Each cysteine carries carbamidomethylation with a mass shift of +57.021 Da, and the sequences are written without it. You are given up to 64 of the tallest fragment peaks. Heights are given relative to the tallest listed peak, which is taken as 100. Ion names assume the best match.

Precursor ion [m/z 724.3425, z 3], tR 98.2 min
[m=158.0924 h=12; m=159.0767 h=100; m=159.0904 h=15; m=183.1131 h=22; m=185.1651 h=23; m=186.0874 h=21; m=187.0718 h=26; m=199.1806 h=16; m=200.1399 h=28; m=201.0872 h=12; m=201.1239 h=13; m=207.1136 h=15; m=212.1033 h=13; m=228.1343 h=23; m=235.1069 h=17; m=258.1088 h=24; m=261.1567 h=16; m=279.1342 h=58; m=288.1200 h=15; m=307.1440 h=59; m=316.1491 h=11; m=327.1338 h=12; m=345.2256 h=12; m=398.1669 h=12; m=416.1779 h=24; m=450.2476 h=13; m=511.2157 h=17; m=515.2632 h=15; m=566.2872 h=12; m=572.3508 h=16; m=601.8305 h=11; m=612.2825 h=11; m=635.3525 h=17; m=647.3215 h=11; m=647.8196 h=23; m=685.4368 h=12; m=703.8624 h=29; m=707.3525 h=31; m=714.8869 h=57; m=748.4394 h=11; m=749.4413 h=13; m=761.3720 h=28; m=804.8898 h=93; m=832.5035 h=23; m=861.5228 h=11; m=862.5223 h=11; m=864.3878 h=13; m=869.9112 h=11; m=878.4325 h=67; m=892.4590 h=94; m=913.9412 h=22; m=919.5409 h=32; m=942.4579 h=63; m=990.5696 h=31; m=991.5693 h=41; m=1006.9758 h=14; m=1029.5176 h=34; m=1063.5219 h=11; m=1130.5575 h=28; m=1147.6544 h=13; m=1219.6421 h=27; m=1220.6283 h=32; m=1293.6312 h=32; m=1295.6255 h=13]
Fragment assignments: y2+ = 307.1440 | y7+ = 892.4590 | y8+ = 1029.5176 | y8++ = 515.2632 | y9+ = 1130.5575 | y10+ = 1293.6312 | y10++ = 647.3215 | y11++ = 703.8624 | y12++ = 761.3720 | y13++ = 804.8898 | y14++ = 878.4325 | y15++ = 913.9412 | y16++ = 942.4579 | y17++ = 1006.9758 | b2+ = 159.0767 | b3+ = 288.1200 | b5+ = 416.1779 | y14-NH3++ = 869.9112 | b4-H2O+ = 327.1338 | b5-H2O+ = 398.1669 | internal EG = 187.0718 | internal AE = 201.0872 | internal FS-CO = 207.1136 | internal FS = 235.1069 | internal AEG = 258.1088 | internal SDI = 316.1491
Match: SAEGAFSDIYTHPELFVCK (99%)
Theoretical neutral mass: 2170.0041 Da | Error: +0.7 ppm | Intensity explained: 53% | Backbone bonds with an ion: 12 of 18 | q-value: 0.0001 | Species: Saccharomyces cerevisiae | Residues whose order the peaks leave open: S1-A2, P13-V17, C18-K19

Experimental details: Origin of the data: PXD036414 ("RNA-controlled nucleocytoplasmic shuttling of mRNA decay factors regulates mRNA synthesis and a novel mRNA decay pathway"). The sample originates from Saccharomyces cerevisiae. The sample: treatment: anti-FLAG pull-down (bait Xrn1-FLAG); extract: SDS-PAGE in-gel tryptic digest. The protease used was trypsin. Setup: Q Exactive, HCD.